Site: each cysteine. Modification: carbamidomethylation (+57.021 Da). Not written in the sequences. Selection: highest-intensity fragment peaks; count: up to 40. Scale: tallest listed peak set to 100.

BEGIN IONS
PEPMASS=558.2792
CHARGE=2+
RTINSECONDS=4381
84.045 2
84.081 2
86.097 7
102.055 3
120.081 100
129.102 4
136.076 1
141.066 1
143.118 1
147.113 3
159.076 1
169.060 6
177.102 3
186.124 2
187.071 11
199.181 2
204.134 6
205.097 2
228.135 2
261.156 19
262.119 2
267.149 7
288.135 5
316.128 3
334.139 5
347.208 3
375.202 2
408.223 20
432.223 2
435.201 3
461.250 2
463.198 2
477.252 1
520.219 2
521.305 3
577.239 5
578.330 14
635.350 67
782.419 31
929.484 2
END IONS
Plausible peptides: {"EGFFGGLFGGK": "99%"}
Modifications: none
Theoretical neutral mass: 1114.5447 Da
Matched intensity: 92%
Protein: Protein Zds1 C-terminal domain-containing protein (SMACR_00680, A0A8S8ZSU9)
Position in protein: 679-689
Measured neutral mass: 1114.544 Da
Stretches of unproven order: E1-G2
Peak assignments: immonium F at 120.08, y7 at 635.35, y8 at 782.42, y4 at 408.22, y3 at 261.16, y6 at 578.33, b2 at 187.07, immonium L/I at 86.10, y2 at 204.13, b2-H2O at 169.06, b3 at 334.14, b6-H2O at 577.24, y1-H2O at 129.10, y5 at 521.31, y1 at 147.11, a1 at 102.06, b3-H2O at 316.13, internal GF-CO at 177.10, b5-H2O at 520.22, immonium E-H2O at 84.05, b4-H2O at 463.20, internal GF at 205.10, internal GGL at 228.14, internal FGG at 262.12, y9 at 929.48, internal FGGL at 375.20, immonium K-NH3 at 84.08, y2-H2O at 186.12, a2 at 159.08

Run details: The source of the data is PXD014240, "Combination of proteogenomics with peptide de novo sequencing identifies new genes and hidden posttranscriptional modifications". Sample from Sordaria macrospora. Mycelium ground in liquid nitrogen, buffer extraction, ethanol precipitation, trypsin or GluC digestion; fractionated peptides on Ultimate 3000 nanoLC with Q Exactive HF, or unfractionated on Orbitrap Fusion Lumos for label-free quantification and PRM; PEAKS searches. Proteins were subjected to digestion with trypsin.